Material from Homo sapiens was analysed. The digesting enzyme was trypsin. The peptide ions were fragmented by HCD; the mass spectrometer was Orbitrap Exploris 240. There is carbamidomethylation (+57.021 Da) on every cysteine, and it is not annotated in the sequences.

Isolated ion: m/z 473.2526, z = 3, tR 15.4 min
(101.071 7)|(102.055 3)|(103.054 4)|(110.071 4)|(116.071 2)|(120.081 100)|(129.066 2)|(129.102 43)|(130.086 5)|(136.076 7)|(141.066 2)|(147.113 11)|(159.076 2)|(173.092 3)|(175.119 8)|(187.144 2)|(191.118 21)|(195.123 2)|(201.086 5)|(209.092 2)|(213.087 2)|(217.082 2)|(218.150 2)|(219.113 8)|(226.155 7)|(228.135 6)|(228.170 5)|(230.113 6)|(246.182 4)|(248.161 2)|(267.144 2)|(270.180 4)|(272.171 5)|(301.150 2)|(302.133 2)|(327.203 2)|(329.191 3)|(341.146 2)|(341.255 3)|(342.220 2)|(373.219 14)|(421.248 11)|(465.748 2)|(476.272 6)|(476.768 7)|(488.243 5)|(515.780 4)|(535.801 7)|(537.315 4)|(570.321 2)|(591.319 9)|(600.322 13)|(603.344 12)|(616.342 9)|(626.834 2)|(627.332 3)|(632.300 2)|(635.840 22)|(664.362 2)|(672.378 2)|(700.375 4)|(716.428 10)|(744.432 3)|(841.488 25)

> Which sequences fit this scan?
FAETQPKKDTPR
Chance of being right: 0.99

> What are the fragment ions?
Imm-Q (101.071), Imm-E (102.055), Imm-F (120.081), int AE-CO (173.092), y1 (175.119), a2 (191.118), int AE (201.086), int DT (217.082), b2 (219.113), int PK (226.155), int TQ (230.113), y2 (272.171), int AET (302.133), y3 (373.219), y7++ (421.248), y8-H2O++ (476.272), y8-NH3++ (476.768), y4 (488.243), y9++ (535.801), int PKKDT (570.321), y10-H2O++ (591.319), y10++ (600.322), y5 (616.342), y11-H2O++ (626.834), y11-NH3++ (627.332), y11++ (635.840), y6 (744.432), y7 (841.488)

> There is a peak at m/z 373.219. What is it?
m/z 373.219 corresponds to y3, i.e. the last 3 residues (TPR), charge 1+.

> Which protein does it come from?
Elongation factor 1-gamma (EEF1G, P26641), residues 221 to 232.

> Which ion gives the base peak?
m/z 120.081 = Imm-F; the immonium ion of phenylalanine.